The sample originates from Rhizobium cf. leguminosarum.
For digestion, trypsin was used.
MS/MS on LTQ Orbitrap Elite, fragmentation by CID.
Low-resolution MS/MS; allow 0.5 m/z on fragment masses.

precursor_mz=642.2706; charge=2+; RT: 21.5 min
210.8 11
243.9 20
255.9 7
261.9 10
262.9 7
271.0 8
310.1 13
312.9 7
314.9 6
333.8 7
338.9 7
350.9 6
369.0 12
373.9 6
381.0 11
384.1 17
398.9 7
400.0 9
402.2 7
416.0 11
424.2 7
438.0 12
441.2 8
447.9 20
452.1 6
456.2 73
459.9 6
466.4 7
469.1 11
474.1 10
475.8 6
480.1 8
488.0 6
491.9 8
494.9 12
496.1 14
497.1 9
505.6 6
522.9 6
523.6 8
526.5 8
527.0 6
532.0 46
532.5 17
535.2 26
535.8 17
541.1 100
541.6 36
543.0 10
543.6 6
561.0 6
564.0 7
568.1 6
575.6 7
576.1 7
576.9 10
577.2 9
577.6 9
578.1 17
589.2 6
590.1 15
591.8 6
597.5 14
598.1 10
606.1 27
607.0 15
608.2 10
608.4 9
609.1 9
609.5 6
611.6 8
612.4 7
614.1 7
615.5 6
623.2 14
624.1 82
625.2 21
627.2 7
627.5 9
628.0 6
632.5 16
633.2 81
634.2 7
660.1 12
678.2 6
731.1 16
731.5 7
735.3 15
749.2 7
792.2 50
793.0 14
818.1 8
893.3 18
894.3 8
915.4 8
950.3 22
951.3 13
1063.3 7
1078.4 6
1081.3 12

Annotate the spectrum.
y(5) 535.2, y(6) +A 606.1, y(7) +E 735.3, y(8) +G 792.2, y(9) +T 893.3, y(10) +G 950.3, y(11) +M 1081.3, y(11)++ 541.1, b(7) 678.2, b(8) +A 749.2, y(6)-NH3 589.2, y(11)-H2O 1063.3, b(5)-H2O 474.1, b(7)-H2O 660.1, b(8)-H2O 731.1, b(9)-H2O 818.1, p-H2O++ 633.2, y(8) iso1 793.0, y(9) iso1 894.3, y(10) iso1 951.3

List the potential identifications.
1. AMMGTGEASGESR (prob. 99%)

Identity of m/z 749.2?
The identity of the m/z 749.2 peak is b(8): the first 8 residues (AMMGTGEA), charge 1+.

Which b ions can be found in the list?
b7 and b8.

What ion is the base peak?
What appears at m/z 541.1 is y(11)++, namely the last 11 residues (MGTGEASGESR), charge 2+.